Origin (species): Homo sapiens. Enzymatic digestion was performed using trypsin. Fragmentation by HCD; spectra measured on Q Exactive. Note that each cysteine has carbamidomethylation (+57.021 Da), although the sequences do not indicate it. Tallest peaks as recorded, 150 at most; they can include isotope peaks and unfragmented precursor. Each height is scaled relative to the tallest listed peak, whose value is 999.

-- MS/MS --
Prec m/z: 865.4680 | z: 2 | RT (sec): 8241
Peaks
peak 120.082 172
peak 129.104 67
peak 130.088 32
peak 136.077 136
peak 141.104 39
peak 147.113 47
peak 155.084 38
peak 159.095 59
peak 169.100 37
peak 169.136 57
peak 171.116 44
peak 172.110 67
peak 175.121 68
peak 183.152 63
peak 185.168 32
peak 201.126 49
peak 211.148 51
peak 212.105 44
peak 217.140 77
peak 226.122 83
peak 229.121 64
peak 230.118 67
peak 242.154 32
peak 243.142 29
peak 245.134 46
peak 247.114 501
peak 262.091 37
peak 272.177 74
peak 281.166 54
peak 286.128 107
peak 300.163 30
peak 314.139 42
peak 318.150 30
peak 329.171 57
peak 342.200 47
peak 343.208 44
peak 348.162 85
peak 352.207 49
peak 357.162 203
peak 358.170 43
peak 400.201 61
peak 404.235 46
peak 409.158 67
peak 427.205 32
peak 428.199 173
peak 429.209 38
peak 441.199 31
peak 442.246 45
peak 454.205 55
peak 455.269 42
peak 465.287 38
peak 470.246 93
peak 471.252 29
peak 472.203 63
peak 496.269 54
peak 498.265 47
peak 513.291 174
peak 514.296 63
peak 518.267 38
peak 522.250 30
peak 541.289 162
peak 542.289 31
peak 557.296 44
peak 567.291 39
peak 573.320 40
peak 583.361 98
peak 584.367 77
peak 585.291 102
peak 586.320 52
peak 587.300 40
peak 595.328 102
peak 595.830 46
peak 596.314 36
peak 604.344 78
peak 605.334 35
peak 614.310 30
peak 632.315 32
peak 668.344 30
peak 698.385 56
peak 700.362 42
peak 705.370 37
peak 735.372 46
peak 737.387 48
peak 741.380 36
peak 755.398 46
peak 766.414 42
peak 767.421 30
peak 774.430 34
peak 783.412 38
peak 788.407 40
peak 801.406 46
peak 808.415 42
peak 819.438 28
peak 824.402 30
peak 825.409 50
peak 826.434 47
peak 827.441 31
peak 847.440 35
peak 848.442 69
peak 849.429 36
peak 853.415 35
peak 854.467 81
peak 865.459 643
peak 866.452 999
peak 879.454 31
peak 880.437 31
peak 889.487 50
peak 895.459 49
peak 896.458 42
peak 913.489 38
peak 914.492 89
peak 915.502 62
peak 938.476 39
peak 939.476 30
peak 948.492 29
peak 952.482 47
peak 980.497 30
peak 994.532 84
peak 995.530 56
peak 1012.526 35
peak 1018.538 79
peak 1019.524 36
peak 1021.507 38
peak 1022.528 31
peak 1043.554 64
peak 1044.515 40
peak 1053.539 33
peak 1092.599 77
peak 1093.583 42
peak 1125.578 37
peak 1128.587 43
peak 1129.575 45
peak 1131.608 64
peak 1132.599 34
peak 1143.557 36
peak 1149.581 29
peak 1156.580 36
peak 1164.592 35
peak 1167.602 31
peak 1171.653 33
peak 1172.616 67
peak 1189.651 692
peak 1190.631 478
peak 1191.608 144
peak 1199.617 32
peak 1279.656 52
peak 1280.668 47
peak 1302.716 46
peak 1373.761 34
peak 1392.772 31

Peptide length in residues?
Residues: 16.

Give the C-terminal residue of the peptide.
Lysine (K).

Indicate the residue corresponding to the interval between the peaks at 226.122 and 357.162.
The gap is 131.040, which matches methionine (M), residue mass 131.040.

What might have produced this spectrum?
APGMAIPPFIMNTLEK [99%]

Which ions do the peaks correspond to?
120.082 is immonium F | 129.104 is y1-H2O | 130.088 is y1-NH3 | 141.104 is a2 | 147.113 is y1 | 169.100 is b2 | 226.122 is b3 | 357.162 is b4 | 400.201 is a5 | 428.199 is b5 | 455.269 is int. IPPF | 470.246 is int. PGMAI | 471.252 is int. PGMAI isotope | 498.265 is y8^2 | 513.291 is a6 | 514.296 is a6 isotope | 541.289 is b6 | 542.289 is b6 isotope | 586.320 is y5-H2O | 587.300 is y5-NH3 | 595.328 is y10^2 | 595.830 is y10^2 isotope | 604.344 is y5 | 735.372 is b8 | 848.442 is y7 | 865.459 is precursor^2 | 1092.599 is y9 | 1172.616 is y10-NH3 | 1189.651 is y10 | 1302.716 is y11 | 1373.761 is y12